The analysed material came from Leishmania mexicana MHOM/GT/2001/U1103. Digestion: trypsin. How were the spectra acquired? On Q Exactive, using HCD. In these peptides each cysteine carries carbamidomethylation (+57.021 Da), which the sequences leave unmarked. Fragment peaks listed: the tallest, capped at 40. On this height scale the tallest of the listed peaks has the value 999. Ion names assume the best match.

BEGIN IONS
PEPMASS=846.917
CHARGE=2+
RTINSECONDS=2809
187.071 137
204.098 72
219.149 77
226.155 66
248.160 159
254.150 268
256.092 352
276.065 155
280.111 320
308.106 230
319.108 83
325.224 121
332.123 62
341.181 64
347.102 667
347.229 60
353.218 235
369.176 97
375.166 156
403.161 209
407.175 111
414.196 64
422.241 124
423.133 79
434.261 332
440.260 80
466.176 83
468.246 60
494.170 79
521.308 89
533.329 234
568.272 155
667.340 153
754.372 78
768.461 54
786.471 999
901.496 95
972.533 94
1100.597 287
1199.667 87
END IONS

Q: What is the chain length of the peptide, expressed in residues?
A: 17 residues long.

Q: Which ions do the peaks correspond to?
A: 786.47 y8+, 347.10 b3+, 434.26 y4+, 280.11 int CF-CO, 1100.60 y12+, 254.15 int PGV, 353.22 int PGVV, 533.33 y5+, 308.11 int CF, 248.16 y2+, 276.07 int DC, 187.07 b2+, 407.18 int CFV, 369.18 int DPGV, 901.50 y9+, 972.53 y10+, 1199.67 y13+, 319.11 a3+, 466.18 a4+, 423.13 int DCF, 494.17 b4+, 347.23 y3+, 768.46 y8-H2O+

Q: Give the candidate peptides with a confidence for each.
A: ADCFVGAADPGVVSVTK
Confidence in the match: almost certain
Next best: n/a

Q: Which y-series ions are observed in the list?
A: y2, y3, y4, y5, y8, y9, y10, y12 and y13.